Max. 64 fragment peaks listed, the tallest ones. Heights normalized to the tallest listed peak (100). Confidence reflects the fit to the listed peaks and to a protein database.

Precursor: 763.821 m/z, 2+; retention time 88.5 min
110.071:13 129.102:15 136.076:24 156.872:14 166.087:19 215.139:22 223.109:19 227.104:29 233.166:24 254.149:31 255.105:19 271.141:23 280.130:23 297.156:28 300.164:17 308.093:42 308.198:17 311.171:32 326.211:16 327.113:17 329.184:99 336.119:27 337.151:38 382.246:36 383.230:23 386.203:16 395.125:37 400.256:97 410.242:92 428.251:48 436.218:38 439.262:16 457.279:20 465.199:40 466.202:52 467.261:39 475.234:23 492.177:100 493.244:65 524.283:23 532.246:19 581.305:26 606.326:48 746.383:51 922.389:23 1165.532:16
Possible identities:
#1 YGDLTEDQLPSC(cam)E: strong
Molecular formula: C63H95N15O27S; Matched intensity: 18%; Measured neutral mass: 1525.627 Da; Cleavage: one end was not made by the enzyme
What each peak is: y2+ at 308.09, y3+ at 395.13, y4+ at 492.18, b3+ at 336.12, b8+ at 922.39, b5-H2O+ at 532.25, immonium Y at 136.08

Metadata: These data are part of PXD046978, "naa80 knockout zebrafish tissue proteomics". Taxon: Danio rerio. The sample: material: gut; genotype: wild type. Protease for the digest: trypsin. MS/MS on Orbitrap Exploris 480, fragmentation by HCD.